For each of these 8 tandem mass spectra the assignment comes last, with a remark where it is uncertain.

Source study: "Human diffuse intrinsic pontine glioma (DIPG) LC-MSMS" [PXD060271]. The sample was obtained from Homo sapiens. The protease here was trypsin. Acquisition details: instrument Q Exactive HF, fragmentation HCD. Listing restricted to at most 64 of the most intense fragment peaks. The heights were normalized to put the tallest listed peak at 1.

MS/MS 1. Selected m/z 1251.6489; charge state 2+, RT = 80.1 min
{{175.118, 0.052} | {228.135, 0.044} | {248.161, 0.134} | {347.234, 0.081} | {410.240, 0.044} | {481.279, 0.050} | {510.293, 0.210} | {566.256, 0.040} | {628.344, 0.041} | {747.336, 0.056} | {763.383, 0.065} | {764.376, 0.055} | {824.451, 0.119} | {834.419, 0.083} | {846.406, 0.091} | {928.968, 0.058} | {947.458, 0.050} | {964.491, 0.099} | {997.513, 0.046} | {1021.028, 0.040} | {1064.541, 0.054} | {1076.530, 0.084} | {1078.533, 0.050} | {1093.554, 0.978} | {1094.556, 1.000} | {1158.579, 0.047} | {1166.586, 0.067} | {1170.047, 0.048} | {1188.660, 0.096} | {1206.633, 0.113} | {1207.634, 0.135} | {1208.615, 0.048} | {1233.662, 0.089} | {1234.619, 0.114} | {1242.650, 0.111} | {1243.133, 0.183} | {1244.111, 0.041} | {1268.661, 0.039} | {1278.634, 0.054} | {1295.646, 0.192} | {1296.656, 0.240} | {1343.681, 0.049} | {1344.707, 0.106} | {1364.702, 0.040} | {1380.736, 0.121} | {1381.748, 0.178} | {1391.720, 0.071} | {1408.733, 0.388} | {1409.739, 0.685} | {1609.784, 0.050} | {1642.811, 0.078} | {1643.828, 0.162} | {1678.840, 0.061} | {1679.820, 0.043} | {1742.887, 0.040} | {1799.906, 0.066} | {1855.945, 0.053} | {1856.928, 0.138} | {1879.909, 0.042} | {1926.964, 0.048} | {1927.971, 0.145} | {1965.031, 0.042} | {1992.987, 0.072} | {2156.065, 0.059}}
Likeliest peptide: GLGFSIAGGVGN(+0.98)QHIPGDNSIYVTK
Est. probability: 20%
Other possibilities: GLGFSIAGGVGNQHIPGDN(+0.98)SIYVTK, probability 15%
Ion assignments (first sequence): 248.161 y2, 347.234 y3, 510.293 y4, 824.451 y7, 1093.554 y10, 1206.633 y11, 1343.681 y12, 1643.828 y15, 1742.887 y16, 1799.906 y17, 1856.928 y18, 928.968 y18^2+, 1927.971 y19, 964.491 y19^2+, 1021.028 y20^2+, 1064.541 y21^2+, 1166.586 y23^2+, 228.135 b3, 1296.656 b14, 1409.739 b15, 1678.840 b18, 1879.909 b20, 1992.987 b21, 2156.065 b22, 1078.533 b22^2+, 1076.530 y10-NH3, 628.344 b7-H2O, 1278.634 b14-H2O, 1391.720 b15-H2O, 1170.047 b24-NH3^2+, 1242.650 precursor-H2O^2+, 1243.133 precursor-NH3^2+, 1094.556 y10 isotope, 1207.634 y11 isotope

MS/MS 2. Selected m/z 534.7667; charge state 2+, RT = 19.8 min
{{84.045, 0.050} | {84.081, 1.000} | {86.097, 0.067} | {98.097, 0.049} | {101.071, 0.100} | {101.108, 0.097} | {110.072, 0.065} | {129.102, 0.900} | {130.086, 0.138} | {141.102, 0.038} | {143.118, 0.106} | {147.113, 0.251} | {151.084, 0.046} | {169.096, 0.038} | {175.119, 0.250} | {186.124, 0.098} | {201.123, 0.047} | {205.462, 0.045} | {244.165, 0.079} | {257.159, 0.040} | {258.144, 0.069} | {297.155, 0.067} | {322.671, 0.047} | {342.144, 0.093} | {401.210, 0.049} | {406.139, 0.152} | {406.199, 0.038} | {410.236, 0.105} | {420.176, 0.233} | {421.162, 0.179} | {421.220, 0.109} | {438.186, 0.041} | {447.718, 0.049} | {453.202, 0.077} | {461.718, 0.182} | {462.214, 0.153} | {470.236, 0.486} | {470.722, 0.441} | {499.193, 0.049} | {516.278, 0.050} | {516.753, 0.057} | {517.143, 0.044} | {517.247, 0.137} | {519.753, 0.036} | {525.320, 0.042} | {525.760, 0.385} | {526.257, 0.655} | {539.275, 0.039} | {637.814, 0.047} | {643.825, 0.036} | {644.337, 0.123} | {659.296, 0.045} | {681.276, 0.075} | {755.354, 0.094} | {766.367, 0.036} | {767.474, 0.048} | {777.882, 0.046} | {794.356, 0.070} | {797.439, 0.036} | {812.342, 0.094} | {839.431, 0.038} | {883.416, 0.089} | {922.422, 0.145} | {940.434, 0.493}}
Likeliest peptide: KGQSEEIQK, carrying a sodium ion in place of a proton (+21.982 Da) at an undetermined site
Est. probability: 90%
From protein: Large ribosomal subunit protein eL24 (RPL24, P83731)
Position in protein: 61-69
Species: Homo sapiens
Ion assignments: 147.113 y1, 539.275 y4, 755.354 y6, 883.416 y7, 940.434 y8, 470.722 y8^2+, 186.124 b2, 401.210 b4, 681.276 b6, 794.356 b7, 922.422 b8, 461.718 b8^2+, 129.102 y1-H2O, 130.086 y1-NH3, 257.159 y2-H2O, 258.144 y2-NH3, 462.214 y8-NH3^2+, 169.096 b2-NH3, 297.155 b3-NH3, 453.202 b8-NH3^2+, 101.108 a1, 766.367 a7, 525.760 precursor-H2O^2+, 526.257 precursor-NH3^2+, 84.045 imm E-H2O, 84.081 imm K-NH3, 86.097 imm L/I, 101.071 imm Q

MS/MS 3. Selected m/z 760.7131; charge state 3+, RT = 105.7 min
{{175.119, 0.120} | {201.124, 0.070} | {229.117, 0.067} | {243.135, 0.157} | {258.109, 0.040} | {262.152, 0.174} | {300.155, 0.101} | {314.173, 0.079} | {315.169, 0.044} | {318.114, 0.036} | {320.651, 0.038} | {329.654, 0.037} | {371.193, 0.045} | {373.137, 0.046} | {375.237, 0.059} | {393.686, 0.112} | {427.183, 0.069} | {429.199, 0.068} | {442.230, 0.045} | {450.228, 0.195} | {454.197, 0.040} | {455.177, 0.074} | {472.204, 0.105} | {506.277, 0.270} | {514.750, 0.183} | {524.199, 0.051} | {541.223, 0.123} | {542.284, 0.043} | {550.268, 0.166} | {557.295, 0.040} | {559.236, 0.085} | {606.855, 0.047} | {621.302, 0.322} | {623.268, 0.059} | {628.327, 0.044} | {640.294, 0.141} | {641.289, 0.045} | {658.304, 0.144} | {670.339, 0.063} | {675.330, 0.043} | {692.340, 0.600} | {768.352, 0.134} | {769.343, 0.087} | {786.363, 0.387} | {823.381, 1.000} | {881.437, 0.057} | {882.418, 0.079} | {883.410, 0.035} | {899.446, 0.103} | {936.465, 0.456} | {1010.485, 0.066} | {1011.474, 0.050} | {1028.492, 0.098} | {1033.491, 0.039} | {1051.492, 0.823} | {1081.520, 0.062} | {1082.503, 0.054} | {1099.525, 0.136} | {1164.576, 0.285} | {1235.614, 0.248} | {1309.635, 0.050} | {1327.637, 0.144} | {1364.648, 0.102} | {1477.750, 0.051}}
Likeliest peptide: QEDVSVQLEALDIM(+15.99)ADMLSR picked at isotope +1
Est. probability: 90%
Bond coverage: 16 of 19
From protein: Cullin-associated NEDD8-dissociated protein 1 (CAND1, Q86VP6)
Position in protein: 145-164
Species: Homo sapiens
Ion assignments: 175.119 y1, 262.152 y2, 375.237 y3, 506.277 y4, 621.302 y5, 692.340 y6, 258.109 b2, 373.137 b3, 472.204 b4, 559.236 b5, 658.304 b6, 786.363 b7, 899.446 b8, 1028.492 b9, 1099.525 b10, 1327.637 b12, 454.197 b4-H2O, 455.177 b4-NH3, 541.223 b5-H2O, 640.294 b6-H2O, 768.352 b7-H2O, 769.343 b7-NH3, 881.437 b8-H2O, 882.418 b8-NH3, 1010.485 b9-H2O, 1081.520 b10-H2O, 1082.503 b10-NH3, 1309.635 b12-H2O, 201.124 internal LS, 229.117 internal LD, 243.135 internal LE, 300.155 internal ALD, 314.173 internal LEA, 315.169 internal SVQ, 318.114 internal ADM, 371.193 internal QLE, 429.199 internal EALD, 442.230 internal QLEA

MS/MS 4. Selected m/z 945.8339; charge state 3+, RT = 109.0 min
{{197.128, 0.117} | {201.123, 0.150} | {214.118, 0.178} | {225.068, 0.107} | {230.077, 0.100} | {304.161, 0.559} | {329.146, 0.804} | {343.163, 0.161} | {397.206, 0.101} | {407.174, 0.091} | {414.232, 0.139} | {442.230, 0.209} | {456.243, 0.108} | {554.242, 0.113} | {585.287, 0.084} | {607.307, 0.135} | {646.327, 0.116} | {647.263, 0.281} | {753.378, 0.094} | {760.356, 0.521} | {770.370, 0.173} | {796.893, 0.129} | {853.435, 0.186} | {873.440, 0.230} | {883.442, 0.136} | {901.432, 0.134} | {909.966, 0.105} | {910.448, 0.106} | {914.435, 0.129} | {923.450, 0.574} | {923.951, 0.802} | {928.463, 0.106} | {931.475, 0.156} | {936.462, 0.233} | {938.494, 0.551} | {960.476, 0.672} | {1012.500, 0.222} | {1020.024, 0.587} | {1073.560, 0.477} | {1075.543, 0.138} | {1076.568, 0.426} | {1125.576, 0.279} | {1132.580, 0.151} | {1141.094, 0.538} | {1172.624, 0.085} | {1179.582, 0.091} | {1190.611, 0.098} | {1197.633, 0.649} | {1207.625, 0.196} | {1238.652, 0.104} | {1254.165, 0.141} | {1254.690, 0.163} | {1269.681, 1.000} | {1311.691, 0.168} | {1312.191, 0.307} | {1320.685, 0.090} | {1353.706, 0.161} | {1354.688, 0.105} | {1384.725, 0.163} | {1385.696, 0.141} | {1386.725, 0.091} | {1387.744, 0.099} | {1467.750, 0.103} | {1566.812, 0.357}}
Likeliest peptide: VNDILELYGILSVDPVLSILNNDER + a sodium ion in place of a proton (+21.982 Da) (site open)
Est. probability: 90%
From protein: Mini-chromosome maintenance complex-binding protein (MCMBP, Q9BTE3)
Position in protein: 252-276
Species: Homo sapiens
Ion assignments: 304.161 y2, 647.263 y5, 760.356 y6, 873.440 y7, 960.476 y8, 1073.560 y9, 1172.624 y10, 1269.681 y11, 753.378 y13^2+, 796.893 y14^2+, 853.435 y15^2+, 909.966 y16^2+, 938.494 y17^2+, 1020.024 y18^2+, 1076.568 y19^2+, 1141.094 y20^2+, 1197.633 y21^2+, 1254.165 y22^2+, 1311.691 y23^2+, 214.118 b2, 329.146 b3, 442.230 b4, 1566.812 b14, 1132.580 y20-NH3^2+, 414.232 a4, 197.128 internal PV, 201.123 internal LS, 230.077 internal ND, 343.163 internal NDI, 456.243 internal NDIL, 1312.191 y23^2+ isotope

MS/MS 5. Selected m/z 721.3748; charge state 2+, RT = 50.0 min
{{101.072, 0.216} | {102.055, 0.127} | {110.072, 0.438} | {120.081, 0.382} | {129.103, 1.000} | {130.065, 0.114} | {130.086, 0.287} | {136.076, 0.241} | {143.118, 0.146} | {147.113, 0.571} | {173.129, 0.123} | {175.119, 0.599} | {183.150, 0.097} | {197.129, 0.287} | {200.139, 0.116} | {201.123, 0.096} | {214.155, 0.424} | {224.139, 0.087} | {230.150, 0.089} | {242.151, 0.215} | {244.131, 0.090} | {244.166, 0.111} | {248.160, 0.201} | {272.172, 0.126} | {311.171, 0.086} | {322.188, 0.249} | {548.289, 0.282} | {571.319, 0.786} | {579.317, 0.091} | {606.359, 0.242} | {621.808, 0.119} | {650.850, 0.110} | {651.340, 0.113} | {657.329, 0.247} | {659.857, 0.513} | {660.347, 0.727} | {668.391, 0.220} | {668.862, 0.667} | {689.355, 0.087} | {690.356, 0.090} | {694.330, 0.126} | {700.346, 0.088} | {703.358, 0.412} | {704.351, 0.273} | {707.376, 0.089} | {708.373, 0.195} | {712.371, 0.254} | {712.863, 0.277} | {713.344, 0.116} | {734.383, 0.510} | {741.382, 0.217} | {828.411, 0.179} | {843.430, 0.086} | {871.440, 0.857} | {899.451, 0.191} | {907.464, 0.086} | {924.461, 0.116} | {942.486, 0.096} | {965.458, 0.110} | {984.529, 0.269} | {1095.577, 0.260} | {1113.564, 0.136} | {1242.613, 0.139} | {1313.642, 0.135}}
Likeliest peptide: KAEELHYPLGER
Est. probability: 99%
Bond coverage: 7 of 11
From protein: Reticulocalbin-2 (RCN2, Q14257)
Position in protein: 24-35
Species: Homo sapiens
Ion assignments: 175.119 y1, 734.383 y6, 984.529 y8, 1113.564 y9, 1242.613 y10, 621.808 y10^2+, 1313.642 y11, 657.329 y11^2+, 200.139 b2, 708.373 b6, 871.440 b7, 548.289 y9-H2O^2+, 311.171 b3-H2O, 690.356 b6-H2O, 712.371 precursor-H2O^2+, 712.863 precursor-NH3^2+, 102.055 imm E, 110.072 imm H, 136.076 imm Y

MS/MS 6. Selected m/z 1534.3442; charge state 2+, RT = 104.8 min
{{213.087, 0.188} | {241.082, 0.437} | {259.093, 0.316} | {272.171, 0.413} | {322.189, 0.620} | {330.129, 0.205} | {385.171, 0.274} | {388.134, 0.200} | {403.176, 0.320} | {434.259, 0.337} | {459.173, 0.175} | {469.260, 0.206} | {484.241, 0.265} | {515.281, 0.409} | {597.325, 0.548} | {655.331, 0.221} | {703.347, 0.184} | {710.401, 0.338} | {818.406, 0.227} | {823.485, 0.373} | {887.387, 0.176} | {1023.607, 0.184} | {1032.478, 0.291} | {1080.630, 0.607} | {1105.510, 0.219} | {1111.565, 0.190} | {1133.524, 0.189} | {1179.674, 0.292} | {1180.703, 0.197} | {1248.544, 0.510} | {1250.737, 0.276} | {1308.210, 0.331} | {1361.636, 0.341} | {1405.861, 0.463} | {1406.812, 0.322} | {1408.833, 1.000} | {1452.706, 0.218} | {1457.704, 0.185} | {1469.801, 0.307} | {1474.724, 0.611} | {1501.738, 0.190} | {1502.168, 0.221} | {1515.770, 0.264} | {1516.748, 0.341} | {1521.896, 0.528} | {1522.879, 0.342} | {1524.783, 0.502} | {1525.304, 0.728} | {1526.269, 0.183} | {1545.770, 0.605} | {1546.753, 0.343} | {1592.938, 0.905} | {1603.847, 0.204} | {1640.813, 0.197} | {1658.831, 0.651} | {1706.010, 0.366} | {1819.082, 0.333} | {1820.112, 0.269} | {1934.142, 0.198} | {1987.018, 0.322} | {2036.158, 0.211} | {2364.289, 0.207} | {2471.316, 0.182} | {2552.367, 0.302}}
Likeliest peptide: KSEAVGMSNQTDLLALGTAVGSILLYSTVK picked at isotope +1
Est. probability: 90%
Bond coverage: 17 of 29
From protein: WD repeat-containing protein 43 (WDR43, Q15061)
Position in protein: 84-113
Species: Homo sapiens
Ion assignments: 434.259 y4, 597.325 y5, 710.401 y6, 823.485 y7, 1023.607 y9, 1080.630 y10, 1250.737 y12, 1408.833 y14, 1521.896 y15, 1592.938 y16, 1706.010 y17, 1819.082 y18, 1934.142 y19, 2364.289 y23, 2552.367 y25, 1469.801 y29^2+, 515.281 b5, 703.347 b7, 1032.478 b10, 1133.524 b11, 1248.544 b12, 1361.636 b13, 1474.724 b14, 1545.770 b15, 1658.831 b16, 1987.018 b20, 887.387 b9-NH3, 1457.704 b14-NH3, 1640.813 b16-H2O, 1308.210 b26-H2O^2+, 1525.304 precursor-NH3^2+

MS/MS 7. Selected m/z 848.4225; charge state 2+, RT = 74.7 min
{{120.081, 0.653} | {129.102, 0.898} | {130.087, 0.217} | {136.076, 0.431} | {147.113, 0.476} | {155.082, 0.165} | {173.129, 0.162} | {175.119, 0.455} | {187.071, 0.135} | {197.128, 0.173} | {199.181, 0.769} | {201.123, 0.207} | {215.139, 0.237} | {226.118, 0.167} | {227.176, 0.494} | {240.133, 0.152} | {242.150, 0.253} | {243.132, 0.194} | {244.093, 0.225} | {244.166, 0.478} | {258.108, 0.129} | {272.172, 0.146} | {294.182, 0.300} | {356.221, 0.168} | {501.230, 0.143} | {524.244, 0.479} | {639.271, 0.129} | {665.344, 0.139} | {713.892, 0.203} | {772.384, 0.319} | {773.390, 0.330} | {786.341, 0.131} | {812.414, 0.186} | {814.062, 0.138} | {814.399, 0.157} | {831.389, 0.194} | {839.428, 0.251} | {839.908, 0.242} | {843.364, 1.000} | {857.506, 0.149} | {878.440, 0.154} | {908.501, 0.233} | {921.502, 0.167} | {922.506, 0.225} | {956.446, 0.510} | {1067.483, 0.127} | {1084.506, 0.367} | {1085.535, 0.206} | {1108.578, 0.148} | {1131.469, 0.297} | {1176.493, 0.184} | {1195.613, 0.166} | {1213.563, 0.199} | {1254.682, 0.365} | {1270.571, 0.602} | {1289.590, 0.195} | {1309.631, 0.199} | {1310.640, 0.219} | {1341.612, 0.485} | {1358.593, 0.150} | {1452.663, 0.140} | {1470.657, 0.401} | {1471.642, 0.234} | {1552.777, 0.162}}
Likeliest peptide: KEQDSWSEAGGILFK picked at isotope +1
Est. probability: 65%
Ion assignments: 147.113 y1, 294.182 y2, 921.502 y9, 1309.631 y12, 501.230 b4, 129.102 y1-H2O, 130.087 y1-NH3, 240.133 b2-H2O, 843.364 b7-H2O, 1270.571 b12-H2O, 258.108 internal EAG, 120.081 imm F, 922.506 y9 isotope, 1310.640 y12 isotope

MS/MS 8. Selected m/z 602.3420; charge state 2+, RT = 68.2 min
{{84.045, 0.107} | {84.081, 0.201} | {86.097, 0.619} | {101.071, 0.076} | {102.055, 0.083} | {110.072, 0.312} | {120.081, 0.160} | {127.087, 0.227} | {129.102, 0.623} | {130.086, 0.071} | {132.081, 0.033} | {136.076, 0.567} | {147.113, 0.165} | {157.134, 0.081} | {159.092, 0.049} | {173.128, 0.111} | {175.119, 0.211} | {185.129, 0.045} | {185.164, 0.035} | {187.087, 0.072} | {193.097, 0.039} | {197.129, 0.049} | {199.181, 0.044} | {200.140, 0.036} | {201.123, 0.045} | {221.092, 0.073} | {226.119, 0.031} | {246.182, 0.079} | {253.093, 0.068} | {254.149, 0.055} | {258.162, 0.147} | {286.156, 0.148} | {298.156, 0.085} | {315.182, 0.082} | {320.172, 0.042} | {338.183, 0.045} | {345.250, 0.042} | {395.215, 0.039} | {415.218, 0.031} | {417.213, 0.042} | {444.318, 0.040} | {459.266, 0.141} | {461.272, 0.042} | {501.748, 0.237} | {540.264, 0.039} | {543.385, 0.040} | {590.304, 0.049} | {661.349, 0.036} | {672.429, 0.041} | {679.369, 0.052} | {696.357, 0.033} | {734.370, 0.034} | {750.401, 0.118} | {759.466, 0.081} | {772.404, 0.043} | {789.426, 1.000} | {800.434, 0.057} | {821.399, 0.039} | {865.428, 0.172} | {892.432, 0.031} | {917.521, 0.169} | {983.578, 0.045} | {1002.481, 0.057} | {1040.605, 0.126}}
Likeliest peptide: YGQ(-17.03)ISEVVVVK
Est. probability: 40%
Ion assignments: 147.113 y1, 246.182 y2, 345.250 y3, 444.318 y4, 543.385 y5, 672.429 y6, 759.466 y7, 983.578 y9, 1040.605 y10, 221.092 b2, 129.102 y1-H2O, 130.086 y1-NH3, 193.097 a2, 415.218 internal SEVV, 84.045 imm E-H2O, 84.081 imm K-NH3, 86.097 imm L/I, 102.055 imm E, 136.076 imm Y